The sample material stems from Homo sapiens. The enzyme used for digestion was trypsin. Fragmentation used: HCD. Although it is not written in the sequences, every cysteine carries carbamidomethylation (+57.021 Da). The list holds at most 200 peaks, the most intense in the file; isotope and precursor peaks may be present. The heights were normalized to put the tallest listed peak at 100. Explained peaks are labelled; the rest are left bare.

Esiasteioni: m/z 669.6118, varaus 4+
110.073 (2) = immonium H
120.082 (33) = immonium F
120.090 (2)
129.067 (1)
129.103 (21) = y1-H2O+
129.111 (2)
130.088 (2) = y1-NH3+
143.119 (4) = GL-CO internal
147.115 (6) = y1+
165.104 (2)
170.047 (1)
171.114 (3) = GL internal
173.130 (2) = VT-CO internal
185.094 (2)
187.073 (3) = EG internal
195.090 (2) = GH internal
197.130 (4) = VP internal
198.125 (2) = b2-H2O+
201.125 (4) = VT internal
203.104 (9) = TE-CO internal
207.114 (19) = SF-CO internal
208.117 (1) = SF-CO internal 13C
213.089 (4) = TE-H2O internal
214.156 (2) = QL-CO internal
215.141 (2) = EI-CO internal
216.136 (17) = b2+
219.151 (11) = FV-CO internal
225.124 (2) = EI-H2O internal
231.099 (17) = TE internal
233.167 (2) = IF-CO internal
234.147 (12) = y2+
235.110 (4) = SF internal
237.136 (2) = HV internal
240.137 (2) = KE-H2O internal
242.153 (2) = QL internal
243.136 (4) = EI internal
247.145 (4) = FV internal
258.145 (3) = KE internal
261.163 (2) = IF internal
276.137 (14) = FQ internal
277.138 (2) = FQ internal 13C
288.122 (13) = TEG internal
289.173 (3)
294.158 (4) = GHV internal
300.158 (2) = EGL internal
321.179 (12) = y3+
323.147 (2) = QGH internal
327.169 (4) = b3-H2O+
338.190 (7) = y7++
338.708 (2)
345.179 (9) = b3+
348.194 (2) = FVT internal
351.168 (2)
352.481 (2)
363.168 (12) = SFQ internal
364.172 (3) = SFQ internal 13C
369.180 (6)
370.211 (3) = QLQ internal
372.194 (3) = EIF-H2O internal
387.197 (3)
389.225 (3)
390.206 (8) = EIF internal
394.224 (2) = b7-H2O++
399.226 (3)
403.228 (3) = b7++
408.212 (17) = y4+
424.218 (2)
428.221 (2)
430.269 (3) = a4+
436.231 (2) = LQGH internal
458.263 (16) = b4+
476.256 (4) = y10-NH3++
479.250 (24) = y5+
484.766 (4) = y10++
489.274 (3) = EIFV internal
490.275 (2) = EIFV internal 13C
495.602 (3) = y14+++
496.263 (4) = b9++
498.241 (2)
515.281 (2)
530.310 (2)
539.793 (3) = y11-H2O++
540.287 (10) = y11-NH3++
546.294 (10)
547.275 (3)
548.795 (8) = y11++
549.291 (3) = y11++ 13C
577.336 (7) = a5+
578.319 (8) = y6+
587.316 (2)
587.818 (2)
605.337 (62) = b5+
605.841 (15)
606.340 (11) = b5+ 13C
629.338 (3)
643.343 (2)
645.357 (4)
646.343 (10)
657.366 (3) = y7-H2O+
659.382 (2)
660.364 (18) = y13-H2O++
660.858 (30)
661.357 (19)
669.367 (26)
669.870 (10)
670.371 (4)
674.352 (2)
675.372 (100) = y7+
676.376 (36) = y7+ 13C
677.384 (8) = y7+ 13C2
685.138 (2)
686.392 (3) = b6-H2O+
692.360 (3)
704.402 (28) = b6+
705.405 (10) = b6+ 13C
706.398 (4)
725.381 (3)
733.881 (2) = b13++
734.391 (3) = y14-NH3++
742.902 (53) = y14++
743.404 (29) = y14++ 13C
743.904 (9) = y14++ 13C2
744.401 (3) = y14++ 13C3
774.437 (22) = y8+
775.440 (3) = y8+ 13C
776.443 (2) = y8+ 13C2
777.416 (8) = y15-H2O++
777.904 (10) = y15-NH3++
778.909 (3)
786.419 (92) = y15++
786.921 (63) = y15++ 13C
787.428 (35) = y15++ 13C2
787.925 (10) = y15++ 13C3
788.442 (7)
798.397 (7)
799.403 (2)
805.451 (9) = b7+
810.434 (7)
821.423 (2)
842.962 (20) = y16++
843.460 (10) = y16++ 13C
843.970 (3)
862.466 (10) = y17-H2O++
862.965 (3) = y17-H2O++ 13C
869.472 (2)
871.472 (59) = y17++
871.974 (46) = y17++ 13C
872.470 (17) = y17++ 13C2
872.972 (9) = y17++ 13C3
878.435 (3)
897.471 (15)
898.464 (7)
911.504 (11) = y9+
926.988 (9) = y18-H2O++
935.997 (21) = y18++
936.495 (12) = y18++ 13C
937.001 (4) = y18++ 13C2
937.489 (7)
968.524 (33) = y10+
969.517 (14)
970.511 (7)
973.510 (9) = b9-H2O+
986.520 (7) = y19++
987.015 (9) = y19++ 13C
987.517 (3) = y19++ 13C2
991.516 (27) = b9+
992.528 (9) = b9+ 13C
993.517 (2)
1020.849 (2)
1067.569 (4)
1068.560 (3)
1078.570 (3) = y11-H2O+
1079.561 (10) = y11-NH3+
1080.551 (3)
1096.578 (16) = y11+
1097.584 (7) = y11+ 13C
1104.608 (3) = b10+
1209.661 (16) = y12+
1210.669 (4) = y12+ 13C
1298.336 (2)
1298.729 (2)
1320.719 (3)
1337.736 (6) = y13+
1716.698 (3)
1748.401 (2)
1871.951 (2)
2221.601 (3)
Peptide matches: {"SKEIFVTEGLSFQLQGHVPVASSSK": 0.99}
Modified residues: none
Elemental formula: C120H191N31O38
Calculated mass: 2674.3966 Da
Matched intensity: 82%
From protein: Apoptosis facilitator Bcl-2-like protein 14 (BCL2L14, Q9BZR8)
Organism: Homo sapiens
Observed mass: 2674.418 Da
Residues the ladder does not order: S1-K2